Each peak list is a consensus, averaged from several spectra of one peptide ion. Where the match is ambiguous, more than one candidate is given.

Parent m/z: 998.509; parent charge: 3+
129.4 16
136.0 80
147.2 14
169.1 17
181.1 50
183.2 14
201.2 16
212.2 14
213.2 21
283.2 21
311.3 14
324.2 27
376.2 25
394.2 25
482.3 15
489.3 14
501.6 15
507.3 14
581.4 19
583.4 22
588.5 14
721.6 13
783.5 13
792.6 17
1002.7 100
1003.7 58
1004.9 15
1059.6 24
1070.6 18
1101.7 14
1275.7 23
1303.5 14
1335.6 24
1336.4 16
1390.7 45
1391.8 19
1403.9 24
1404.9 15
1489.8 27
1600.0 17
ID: YC[Carbamidomethyl]PNALVN[Deamidated]M[Oxidation]ISNPVNSTVPIAAEVFKK
Assignment confidence: 30%
Alternative assignments: YC[Carbamidomethyl]PN[Deamidated]ALVNM[Oxidation]ISNPVNSTVPIAAEVFKK (prob. 30%); YC[Carbamidomethyl]PNALVNM[Oxidation]ISN[Deamidated]PVNSTVPIAAEVFKK (prob. 25%); YC[Carbamidomethyl]PNALVNM[Oxidation]ISNPVN[Deamidated]STVPIAAEVFKK (prob. 5%)
Ion assignments, assuming the first: immonium Y at 136.0 | y(1) at 147.2 | b(2) at 324.2 | a(4) at 507.3 | y(6) at 721.6 | y(7) at 792.6 | y(9) at 1002.7 | y(9) isotope at 1003.7 | y(10) at 1101.7 | y(25)++ at 1335.6 | y(13) at 1403.9 | y(13) isotope at 1404.9 | y(15) at 1600.0

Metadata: The biological material was derived from Zea mays. Peptides were fragmented with HCD. Low-resolution MS/MS; allow 0.5 m/z on fragment masses.